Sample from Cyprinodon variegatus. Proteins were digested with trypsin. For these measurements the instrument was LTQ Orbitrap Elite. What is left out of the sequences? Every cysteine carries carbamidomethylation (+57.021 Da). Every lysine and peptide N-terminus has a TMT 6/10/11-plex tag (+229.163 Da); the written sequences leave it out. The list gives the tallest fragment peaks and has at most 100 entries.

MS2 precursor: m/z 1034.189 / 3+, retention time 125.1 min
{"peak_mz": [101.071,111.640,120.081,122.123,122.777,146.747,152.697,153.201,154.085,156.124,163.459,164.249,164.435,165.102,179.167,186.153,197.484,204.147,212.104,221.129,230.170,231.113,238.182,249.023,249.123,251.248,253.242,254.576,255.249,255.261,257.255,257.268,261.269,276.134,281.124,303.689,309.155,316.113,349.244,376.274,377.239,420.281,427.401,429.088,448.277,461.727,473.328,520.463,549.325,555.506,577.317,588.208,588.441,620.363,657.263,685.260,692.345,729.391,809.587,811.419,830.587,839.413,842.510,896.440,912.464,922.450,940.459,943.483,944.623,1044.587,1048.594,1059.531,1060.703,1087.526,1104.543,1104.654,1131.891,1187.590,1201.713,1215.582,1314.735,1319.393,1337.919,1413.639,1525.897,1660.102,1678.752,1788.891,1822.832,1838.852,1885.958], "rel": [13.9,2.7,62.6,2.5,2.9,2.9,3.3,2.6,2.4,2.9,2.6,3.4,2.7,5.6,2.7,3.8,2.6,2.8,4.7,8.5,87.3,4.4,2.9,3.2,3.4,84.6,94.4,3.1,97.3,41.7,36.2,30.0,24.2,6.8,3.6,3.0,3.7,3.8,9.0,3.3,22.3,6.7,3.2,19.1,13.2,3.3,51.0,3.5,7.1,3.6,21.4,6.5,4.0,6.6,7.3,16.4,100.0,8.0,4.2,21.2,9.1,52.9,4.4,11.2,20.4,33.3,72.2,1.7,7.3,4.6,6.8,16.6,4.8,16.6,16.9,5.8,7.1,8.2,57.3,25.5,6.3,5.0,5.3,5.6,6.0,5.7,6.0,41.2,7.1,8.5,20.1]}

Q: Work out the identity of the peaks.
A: imm. Q at 101.07, imm. F at 120.08, int(PGG) at 212.10, int(FT-CO) at 221.13, intact tag at 230.17, int(FT-H2O) at 231.11, int(FT) at 249.12, int(FQ) at 276.13, int(PPGG) at 309.16, int(AED) at 316.11, a1 at 349.24, y1 at 376.27, b1 at 377.24, a2 at 420.28, b2 at 448.28, y2 at 473.33, a3 at 549.33, b3 at 577.32, int(PGGSCE) at 588.21, b4 at 692.35, int(PCNK) at 729.39, a5 at 811.42, y3 at 830.59, b5 at 839.41, a6 at 912.46, b6-H2O at 922.45, b6 at 940.46, y13²⁺ at 943.48, y4 at 944.62, a7 at 1059.53, b7 at 1087.53, y5 at 1104.65, a8 at 1187.59, y6 at 1201.71, b8 at 1215.58, y12 at 1788.89, y13 at 1885.96

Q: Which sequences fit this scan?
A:
  FAEDFTFQPPGGSCEPCNKPK (prob. 99%)